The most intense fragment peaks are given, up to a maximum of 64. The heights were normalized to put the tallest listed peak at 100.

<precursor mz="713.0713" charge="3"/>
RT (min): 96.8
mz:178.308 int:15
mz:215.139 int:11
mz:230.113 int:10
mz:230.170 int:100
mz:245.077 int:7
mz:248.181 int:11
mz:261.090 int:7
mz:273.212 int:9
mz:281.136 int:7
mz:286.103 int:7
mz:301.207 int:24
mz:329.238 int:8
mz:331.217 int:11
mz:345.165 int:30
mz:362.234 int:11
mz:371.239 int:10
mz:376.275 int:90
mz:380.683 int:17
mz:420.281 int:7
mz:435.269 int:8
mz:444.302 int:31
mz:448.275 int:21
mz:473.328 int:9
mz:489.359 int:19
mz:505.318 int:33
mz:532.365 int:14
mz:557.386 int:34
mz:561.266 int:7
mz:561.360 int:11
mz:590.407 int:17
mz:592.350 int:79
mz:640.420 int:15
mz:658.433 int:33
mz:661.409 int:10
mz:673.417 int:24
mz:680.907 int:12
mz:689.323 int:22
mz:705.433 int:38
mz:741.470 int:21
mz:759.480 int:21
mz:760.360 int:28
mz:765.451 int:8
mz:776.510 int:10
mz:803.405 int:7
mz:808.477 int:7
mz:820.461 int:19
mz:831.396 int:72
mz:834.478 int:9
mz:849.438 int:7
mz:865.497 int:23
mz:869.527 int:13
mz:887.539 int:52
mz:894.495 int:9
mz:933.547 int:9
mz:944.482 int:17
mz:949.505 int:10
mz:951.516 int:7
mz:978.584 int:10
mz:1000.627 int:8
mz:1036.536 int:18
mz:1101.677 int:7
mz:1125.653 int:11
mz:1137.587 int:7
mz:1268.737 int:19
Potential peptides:
  [+229.1629]-TILTTQLTSDELSEK[+229.1629] 99%
Calculated mass: 2136.1931 Da
Cleavages seen: 14 of 14
Protein: Metaxin-2 (Mtx2, O88441)
Location: 221-235
Specificity: one end was not made by the enzyme
Peak assignments:
| m/z | ion |
|---|---|
| 215.139 | int(LT) |
| 230.113 | int(TQ) |
| 230.170 | cleaved tag |
| 245.077 | int(DE) |
| 331.217 | b_1 |
| 376.275 | y_1 |
| 444.302 | b_2 |
| 505.318 | y_2 |
| 557.386 | b_3 |
| 592.350 | y_3 |
| 640.420 | b_4-H2O |
| 658.433 | b_4 |
| 705.433 | y_4 |
| 741.470 | b_5-H2O |
| 759.480 | b_5 |
| 834.478 | y_5 |
| 869.527 | b_6-H2O |
| 887.539 | b_6 |
| 949.505 | y_6 |
| 1000.627 | b_7 |
| 1036.536 | y_7 |
| 1101.677 | b_8 |
| 1137.587 | y_8 |

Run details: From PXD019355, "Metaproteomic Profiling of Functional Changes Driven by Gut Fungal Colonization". The material is from Mus musculus. Sample details: material: jejunal tissue. The protease used was trypsin. Recorded with HCD fragmentation (instrument: Orbitrap Fusion Lumos).